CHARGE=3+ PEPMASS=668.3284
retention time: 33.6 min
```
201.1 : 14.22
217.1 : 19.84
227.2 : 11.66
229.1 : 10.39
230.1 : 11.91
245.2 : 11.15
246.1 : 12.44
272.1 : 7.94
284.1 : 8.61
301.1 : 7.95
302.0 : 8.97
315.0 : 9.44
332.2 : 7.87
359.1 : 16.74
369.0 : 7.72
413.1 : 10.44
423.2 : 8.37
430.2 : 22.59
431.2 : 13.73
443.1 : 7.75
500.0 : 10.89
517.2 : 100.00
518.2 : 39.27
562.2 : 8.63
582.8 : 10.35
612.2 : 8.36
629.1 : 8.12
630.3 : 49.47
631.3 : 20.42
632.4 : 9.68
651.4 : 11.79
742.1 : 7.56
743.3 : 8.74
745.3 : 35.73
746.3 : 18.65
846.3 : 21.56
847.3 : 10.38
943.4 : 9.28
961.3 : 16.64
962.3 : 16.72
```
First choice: AKDQGELNGEDTDISALAR
Confidence in the match: confident, 99%
Modified residues: none; Calculated monoisotopic mass: 2001.9603 Da; Share of listed intensity explained: 64%; Cleavages seen: 13 of 18; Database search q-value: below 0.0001; Protein match: Uncharacterized HTH-type transcriptional regulator YezE (yezE, Q7WY76); Residues: 142-160; Organism: Bacillus subtilis; Neutral mass: 2001.963 Da; Stretches of unproven order: A1-D3, N8-E10, A18-R19
Assignments: 246.1 = y2; 315.0 = b3; 359.1 = y3; 413.1 = y4-NH3; 430.2 = y4; 443.1 = b4; 500.0 = b5; 517.2 = y5; 518.2 = y5 M+1; 612.2 = b6-NH3 or y6-H2O; 629.1 = b6; 630.3 = y6; 742.1 = b7; 745.3 = y7; 746.3 = y7 M+1; 846.3 = y8; 847.3 = y8 M+1; 943.4 = y9-H2O; 961.3 = y9

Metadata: Organism of origin: Bacillus subtilis subsp. subtilis NCIB 3610 = ATCC 6051 = DSM 10. Sample details: strain: NCIB 3610; material: pellicle biofilm cells; time: 32 h. Proteins were proteolysed with trypsin. For these spectra the fragmentation method was HCD. The fragment scans are low resolution (about ±0.5 m/z).